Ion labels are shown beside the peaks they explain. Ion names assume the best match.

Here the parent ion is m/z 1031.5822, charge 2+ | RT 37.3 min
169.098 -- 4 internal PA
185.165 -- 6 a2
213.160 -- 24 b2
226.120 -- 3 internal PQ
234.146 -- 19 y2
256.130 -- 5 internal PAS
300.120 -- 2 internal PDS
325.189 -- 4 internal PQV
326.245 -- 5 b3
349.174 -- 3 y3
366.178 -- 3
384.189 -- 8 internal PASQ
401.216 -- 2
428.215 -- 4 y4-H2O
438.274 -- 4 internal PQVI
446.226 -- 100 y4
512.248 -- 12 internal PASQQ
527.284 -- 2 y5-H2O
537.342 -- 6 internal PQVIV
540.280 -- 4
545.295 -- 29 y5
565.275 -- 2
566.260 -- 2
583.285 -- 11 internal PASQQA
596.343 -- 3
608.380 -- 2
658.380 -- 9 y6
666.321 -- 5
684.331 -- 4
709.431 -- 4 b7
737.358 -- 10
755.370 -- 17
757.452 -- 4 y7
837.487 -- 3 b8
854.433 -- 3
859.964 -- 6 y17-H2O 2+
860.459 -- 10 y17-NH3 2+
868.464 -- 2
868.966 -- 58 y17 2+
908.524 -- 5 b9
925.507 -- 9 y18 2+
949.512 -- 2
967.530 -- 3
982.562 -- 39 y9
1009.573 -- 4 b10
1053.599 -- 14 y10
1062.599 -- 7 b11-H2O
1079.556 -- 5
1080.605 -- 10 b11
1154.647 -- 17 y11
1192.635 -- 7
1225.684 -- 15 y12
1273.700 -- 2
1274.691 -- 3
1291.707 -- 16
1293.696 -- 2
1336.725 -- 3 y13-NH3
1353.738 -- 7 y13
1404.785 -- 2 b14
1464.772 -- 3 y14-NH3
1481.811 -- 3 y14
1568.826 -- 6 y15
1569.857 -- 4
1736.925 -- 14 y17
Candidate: VLIPASQQATAPQVIVPDSK - 99%
Modifications: none; Chemical formula: C92H156N24O29; Mass error: +1.4 ppm; Matched intensity: 83%; Species: Homo sapiens; Observed mass: 2061.150 Da

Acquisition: Organism: Homo sapiens. MS/MS fragmentation: HCD.